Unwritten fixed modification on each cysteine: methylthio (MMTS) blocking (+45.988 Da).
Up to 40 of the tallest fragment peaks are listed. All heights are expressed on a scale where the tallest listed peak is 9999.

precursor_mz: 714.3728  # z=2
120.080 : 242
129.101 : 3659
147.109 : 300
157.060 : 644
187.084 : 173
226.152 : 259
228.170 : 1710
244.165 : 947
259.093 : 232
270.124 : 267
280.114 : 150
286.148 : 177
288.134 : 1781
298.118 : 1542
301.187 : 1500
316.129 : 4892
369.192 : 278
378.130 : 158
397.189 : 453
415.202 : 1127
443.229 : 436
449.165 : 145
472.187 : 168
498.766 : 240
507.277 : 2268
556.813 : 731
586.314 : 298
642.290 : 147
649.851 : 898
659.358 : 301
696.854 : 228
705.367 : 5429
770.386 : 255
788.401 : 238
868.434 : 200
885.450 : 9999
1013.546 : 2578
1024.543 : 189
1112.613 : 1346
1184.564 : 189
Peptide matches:
1. EWVKPENMLGPK: secure
Modified residues: none
Theoretical neutral mass: 1426.7279 Da
Matched intensity: 91%
Cleavages seen: 8 of 11
Protein: fumarate hydratase (HPBE_LOCUS767, A0A183F3M4)
Residues: 459-470
Order not shown by the fragments: N7-L9, P11-K12
What each peak is:
y1-H2O	129.101
int VK	228.170
y2	244.165
a2	288.134
b2-H2O	298.118
y3	301.187
b2	316.129
b3-H2O	397.189
b3	415.202
y8²⁺	443.229
int PENM	472.187
y9-NH3²⁺	498.766
y9²⁺	507.277
y10²⁺	556.813
int PENMLG	642.290
y11²⁺	649.851
y6	659.358
precursor-H2O²⁺	705.367
y7-H2O	770.386
y7	788.401
y8	885.450
y9	1013.546
y10	1112.613

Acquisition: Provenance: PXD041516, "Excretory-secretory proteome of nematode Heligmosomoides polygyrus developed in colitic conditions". Biological source: Heligmosomoides polygyrus bakeri. The sample: material: excretory-secretory products; time: L4 stage (6 days post infection). Proteins were cut into peptides with trypsin. Acquisition was done on LTQ Orbitrap Elite.